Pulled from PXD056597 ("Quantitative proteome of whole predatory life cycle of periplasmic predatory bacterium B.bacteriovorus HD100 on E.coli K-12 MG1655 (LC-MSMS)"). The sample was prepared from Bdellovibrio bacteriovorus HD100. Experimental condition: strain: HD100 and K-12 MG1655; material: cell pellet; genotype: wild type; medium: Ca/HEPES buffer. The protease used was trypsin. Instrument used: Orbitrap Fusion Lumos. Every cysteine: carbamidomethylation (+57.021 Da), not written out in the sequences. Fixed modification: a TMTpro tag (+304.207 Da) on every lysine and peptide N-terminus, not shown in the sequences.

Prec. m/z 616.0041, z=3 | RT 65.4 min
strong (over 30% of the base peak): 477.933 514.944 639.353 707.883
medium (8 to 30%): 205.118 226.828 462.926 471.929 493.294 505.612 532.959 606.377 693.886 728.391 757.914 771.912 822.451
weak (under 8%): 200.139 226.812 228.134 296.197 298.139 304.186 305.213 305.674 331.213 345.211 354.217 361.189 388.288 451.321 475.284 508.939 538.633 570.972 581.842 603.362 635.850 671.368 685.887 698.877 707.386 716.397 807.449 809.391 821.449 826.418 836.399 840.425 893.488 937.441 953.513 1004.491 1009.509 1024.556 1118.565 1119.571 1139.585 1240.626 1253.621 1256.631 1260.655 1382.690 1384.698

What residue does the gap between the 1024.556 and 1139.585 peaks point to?
A gap of 115.029 fits aspartate (D), residue mass 115.027.

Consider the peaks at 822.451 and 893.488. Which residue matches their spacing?
The two peaks differ by 71.037; this matches alanine (A), residue mass 71.037.

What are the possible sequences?
TSLTDALRDHQVSV, probability 0.99

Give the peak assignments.
205.118 (y2+ +SV), 304.186 (y3+ +V), 840.425 (y7+), 953.513 (y8+ +L), 1024.556 (y9+ +A), 1139.585 (y10+ +D), 1240.626 (y11+ +T), 493.294 (b2+ +TS), 606.377 (b3+ +L), 822.451 (b5+ +TD), 893.488 (b6+ +A), 581.842 (b8++ +LR), 639.353 (b9++ +D), 707.883 (b10++ +H), 771.912 (b11++ +Q), 821.449 (b12++ +V), 475.284 (b2-H2O+), 698.877 (b10-H2O++), 200.139 (internal QV-CO), 228.134 (internal QV), 305.213 (tag ion)

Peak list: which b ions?
b2, b3, b5, b6, b8, b9, b10, b11 and b12.

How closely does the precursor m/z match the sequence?
Calculated m/z: 616.0045; error: -0.7 ppm.

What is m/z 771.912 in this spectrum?
The ion observed at m/z 771.912 is b11++. It represents the first 11 residues (TSLTDALRDHQ), charge 2+.